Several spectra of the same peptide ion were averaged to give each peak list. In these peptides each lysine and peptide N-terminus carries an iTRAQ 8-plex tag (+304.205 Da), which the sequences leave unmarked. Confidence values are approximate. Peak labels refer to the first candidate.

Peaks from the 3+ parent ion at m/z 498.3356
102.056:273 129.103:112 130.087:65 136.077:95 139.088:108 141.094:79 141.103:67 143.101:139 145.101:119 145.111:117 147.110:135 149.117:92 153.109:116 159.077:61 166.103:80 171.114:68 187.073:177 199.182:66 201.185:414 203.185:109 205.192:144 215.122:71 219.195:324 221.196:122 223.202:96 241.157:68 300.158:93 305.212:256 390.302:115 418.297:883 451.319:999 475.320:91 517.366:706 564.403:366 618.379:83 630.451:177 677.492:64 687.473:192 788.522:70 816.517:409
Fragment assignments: 451.319 y1; 564.403 y2; 677.492 y3; 418.297 b1; 517.366 b2; 630.451 b3; 687.473 b4; 816.517 b5; 788.522 y4-H2O; 390.302 a1; 159.077 int GE-CO; 171.114 int IG; 187.073 int GE; 300.158 int IGE; 102.056 imm(E); 305.212 cleaved tag
Best hit: IVIGELLK (confidence 0.99)
Chemical formula: C56[13C]14H125N15[15N]2O17
From protein: Sugar phosphatase YbiV (ybiV, P75792)
Protein's organism: Escherichia coli

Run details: The sample originates from Escherichia coli. Ion dissociation was performed by HCD.